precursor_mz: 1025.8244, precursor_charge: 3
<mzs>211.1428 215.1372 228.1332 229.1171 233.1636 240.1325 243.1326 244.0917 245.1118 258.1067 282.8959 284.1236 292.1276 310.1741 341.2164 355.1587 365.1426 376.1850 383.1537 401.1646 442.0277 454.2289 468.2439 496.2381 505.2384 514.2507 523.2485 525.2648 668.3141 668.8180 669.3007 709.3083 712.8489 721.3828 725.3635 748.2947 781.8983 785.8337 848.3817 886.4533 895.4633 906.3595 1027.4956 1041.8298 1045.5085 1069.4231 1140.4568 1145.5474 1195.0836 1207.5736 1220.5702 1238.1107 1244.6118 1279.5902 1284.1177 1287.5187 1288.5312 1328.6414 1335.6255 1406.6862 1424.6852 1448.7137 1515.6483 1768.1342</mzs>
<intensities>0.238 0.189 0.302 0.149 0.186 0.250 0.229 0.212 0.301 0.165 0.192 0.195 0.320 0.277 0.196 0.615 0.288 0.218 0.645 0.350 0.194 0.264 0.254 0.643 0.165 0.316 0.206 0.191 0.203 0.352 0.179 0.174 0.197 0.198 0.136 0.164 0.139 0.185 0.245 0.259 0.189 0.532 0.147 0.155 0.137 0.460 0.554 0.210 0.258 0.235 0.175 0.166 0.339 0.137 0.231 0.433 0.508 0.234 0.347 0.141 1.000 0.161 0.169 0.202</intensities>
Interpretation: ELENGPHAPVYQLLNLFAYGTYC[+57.0215]DYK
P(correct): 90%
PTMs: carbamidomethylation on C23
Formula: C142H203N33O42S
Calculated monoisotopic mass: 3074.4484 Da
Precursor mass error: +1.0 ppm
Backbone bonds with an ion: 11 of 25
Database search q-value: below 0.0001
From protein: COP9 constitutive photomorphogenic homolog subunit 7A (COPS7A, A0A671YEV1)
Protein positions: 41-66
Precursor neutral mass: 3074.451 Da
Stretches of unproven order: E1-L2, E3-A8, P9-Y11, L14-L16, G20-T21, Y22-D24, Y25-K26
Peak identities:
y2	310.17
y5	748.29
y7	906.36
y8	1069.42
y9	1140.46
y10	1287.52
b2	243.13
b8	848.38
b11	1207.57
b12	1335.63
b12^2	668.31
b13	1448.71
b10-NH3^2	514.25
b16-NH3^2	886.45
a2	215.14
internal AYG	292.13
internal LLN	341.22
y10+i	1288.53

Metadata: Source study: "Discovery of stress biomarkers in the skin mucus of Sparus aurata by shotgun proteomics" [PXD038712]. Species sampled: Sparus aurata. Recorded for this sample: material: skin mucus; treatment: hypoxia. For digestion, trypsin was used. Instrument: Q Exactive.